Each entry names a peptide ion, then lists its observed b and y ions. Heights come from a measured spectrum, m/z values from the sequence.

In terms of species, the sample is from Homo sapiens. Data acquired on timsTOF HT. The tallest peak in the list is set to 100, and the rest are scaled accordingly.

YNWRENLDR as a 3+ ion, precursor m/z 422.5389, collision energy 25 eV
278.11 94 b2
290.15 41 y2
494.75 85 y7++
517.27 49 y4
551.77 100 y8++
620.29 90 b4
646.32 45 y5
802.42 66 y6

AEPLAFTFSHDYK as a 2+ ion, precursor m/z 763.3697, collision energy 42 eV
201.09 6 b2
298.14 32 b3
310.18 62 y2
411.22 16 b4
425.20 32 y3
482.26 25 b5
562.26 29 y4
629.33 12 b6
649.29 42 y5
730.38 9 b7
796.36 51 y6
877.45 3 b8
897.41 100 y7
964.48 5 b9
1044.48 76 y8
1101.54 4 b10
1115.52 87 y9
1216.56 5 b11
1228.60 7 y10
1325.65 11 y11
1379.63 3 b12

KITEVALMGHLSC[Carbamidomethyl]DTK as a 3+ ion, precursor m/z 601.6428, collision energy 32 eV
248.16 28 y2
343.23 19 b3
430.70 27 y7++
523.22 26 y4
524.73 50 y9++
571.34 20 b5
581.27 45 y10++
610.25 31 y5
616.79 17 y11++
642.38 32 b6
666.33 100 y12++
723.33 34 y6
755.47 26 b7
778.38 29 b14++
781.37 24 y14++
837.91 42 y15++
860.39 39 y7
886.51 19 b8
917.41 16 y8
943.53 23 b9
1048.46 15 y9
1232.58 21 y11
1331.64 16 y12

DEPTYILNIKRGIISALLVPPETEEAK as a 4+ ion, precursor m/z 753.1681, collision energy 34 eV
402.19 64 y7++
450.72 100 y8++
719.32 29 b6
757.42 35 b13++
803.38 42 y7
832.41 31 b7
900.43 69 y8
949.54 93 b17++
999.50 20 y9
1006.08 41 b18++
1055.62 41 b19++
1059.54 33 b9

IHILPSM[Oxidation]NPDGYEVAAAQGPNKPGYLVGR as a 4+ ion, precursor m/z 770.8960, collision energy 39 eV
364.23 26 b3
381.22 55 y7++
404.72 100 b7++
461.74 71 b8++
477.32 58 b4
579.32 69 y11++
607.36 49 y5
643.35 63 y12++
661.40 31 b6
664.38 76 y6
678.87 29 y13++
714.39 55 y14++
742.35 48 b13++
749.91 35 y15++
761.43 46 y7
799.44 54 y16++
808.44 48 b7
863.97 47 y17++
889.53 26 y8
922.48 42 b8
974.01 31 y19++
1003.57 25 y9
1031.52 53 y20++
1080.05 43 y21++
1100.62 28 y10
1134.56 33 b10
1137.07 34 y22++
1157.64 34 y11
1191.58 21 b11
1356.74 36 y13
1483.69 24 b13

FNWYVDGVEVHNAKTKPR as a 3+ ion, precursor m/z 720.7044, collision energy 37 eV
272.17 51 y2
400.27 57 y3
448.20 57 b3
476.28 45 y8++
501.31 62 y4
590.33 71 y10++
611.26 28 b4
629.41 35 y5
639.87 41 y11++
700.45 32 y6
725.89 60 y13++
775.43 100 y14++
814.49 50 y7
856.96 83 y15++
950.00 78 y16++
951.55 55 y8
993.50 58 b17++
1007.02 31 y17++
1179.66 44 y10

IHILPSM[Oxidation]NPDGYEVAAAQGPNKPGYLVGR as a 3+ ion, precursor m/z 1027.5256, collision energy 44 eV
251.15 100 b2
364.23 46 b3
477.32 78 b4
761.43 79 y7
791.88 88 b14++
1137.07 50 y22++
1285.70 43 y12
1302.63 51 y25++
1359.17 54 y26++

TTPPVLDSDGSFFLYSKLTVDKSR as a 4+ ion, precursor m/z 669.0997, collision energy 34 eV
390.25 9 y3
397.21 23 b4
473.79 44 y8++
505.27 22 y4
517.30 48 y9++
598.84 100 y10++
604.34 30 y5
655.38 91 y11++
705.39 35 y6
728.91 45 y12++
802.45 13 y13++
818.47 14 y7
845.96 13 y14++
874.47 16 y15++
931.99 8 y16++
946.57 13 y8
975.50 13 y17++
1033.02 20 y18++
1033.60 29 y9
1089.56 10 y19++
1139.09 18 y20++
1187.62 16 y21++
1196.66 14 y10
1309.75 11 y11

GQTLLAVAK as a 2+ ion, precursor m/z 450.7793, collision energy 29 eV
287.14 58 b3
317.22 60 y3
388.26 100 y4
501.34 45 y5
614.42 48 y6
715.47 83 y7

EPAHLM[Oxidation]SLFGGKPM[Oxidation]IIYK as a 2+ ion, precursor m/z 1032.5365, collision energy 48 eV
423.26 83 y3
435.20 67 b4
695.32 100 b6
780.43 91 y6
1022.57 48 y9
1169.64 47 y10
1369.75 82 y12

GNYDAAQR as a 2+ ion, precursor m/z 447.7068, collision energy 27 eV
303.18 19 y2
335.14 2 b3
374.21 36 y3
445.25 100 y4
450.16 2 b4
521.20 3 b5
560.28 78 y5
592.24 4 b6
720.29 3 b7
723.34 80 y6

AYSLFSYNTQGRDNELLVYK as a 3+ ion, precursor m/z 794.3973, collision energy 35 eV
310.18 39 y2
322.14 37 b3
409.24 14 y3
435.22 45 b4
522.33 32 y4
582.29 17 b5
603.83 39 y10++
667.86 22 y11++
775.40 26 y13++
856.93 45 y14++
878.50 15 y7
900.45 100 y15++
973.98 56 y16++
993.53 15 y8
1030.53 9 y17++
1074.04 71 y18++

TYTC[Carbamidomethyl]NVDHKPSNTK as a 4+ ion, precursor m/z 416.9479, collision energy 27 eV
248.16 54 y2
265.12 60 b2
362.20 83 y3
366.17 37 b3
406.22 33 y7++
449.24 38 y4
463.74 95 y8++
513.27 71 y9++
546.29 100 y5
570.29 42 y10++
640.24 54 b5
650.31 47 y11++
674.38 46 y6
700.83 30 y12++
739.31 31 b6
811.44 38 y7
854.33 48 b7
926.47 23 y8